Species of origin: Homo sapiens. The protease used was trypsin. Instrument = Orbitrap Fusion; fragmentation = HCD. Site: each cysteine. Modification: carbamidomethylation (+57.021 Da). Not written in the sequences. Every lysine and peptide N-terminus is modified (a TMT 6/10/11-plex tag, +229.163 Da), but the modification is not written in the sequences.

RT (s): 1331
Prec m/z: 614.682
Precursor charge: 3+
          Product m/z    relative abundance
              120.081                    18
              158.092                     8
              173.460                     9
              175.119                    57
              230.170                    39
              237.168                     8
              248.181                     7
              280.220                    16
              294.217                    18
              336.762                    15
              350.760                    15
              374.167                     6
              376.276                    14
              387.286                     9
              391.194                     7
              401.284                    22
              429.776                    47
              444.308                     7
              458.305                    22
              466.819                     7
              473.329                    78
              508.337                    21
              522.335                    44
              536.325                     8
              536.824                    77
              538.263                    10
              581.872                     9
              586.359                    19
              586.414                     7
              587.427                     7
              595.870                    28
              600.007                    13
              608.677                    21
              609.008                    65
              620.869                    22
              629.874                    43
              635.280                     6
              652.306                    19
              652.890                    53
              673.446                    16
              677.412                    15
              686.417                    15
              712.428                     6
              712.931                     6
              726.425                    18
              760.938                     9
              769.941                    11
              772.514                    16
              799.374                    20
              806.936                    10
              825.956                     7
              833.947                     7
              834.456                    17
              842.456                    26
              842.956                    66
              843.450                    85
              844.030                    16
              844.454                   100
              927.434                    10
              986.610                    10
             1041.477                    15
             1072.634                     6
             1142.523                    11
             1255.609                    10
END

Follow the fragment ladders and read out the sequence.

The precursor at m/z 614.682, charge 3+, has a neutral mass of 1841.024 Da.

y series read C-terminus first; origin at water plus a proton (19.018):
y1 175.119: +156.101 = R
y3 391.194: +216.075 = a gap consistent with D + T, or E + S
y4 538.263: +147.069 = F
y5 652.306: +114.043 = N
y6 799.374: +147.068 = F
y7 927.434: +128.060 = Q
y8 1041.477: +114.043 = N
y9 1142.523: +101.046 = T
y10 1255.609: +113.086 = L/I
Delta mass, final y ion to intact peptide (MH+): 586.42 = K(+229.16) with the terminal +229.16

So far the sequence reads KLTNQFNF[gap 216.075]R, with masses in place of the unread parts. Mass does not tell L from I, so L stands for either.

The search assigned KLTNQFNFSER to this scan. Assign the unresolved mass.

SE weighs 216.075, for the gap of 216.075.
Calculated mass 1841.020 Da; observed 1841.024 Da.

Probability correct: 0.99
Fragment ions:
F immonium	120.081
y1-NH3+	158.092
y1+	175.119
whole tag	230.170
b1++	294.217
b2++	350.760
y3-NH3+	374.167
y3+	391.194
b3++	401.284
b4++	458.305
b5++	522.335
y4+	538.263
b1+	587.427
b6++	595.870
prec-H2O+++	608.677
prec-NH3+++	609.008
y5-NH3+	635.280
y5+	652.306
b7++	652.890
b8++	726.425
b9-H2O++	760.938
b9++	769.941
y6+	799.374
b10-NH3++	825.956
b10++	834.456
y7+	927.434
y8+	1041.477
y9+	1142.523
y10+	1255.609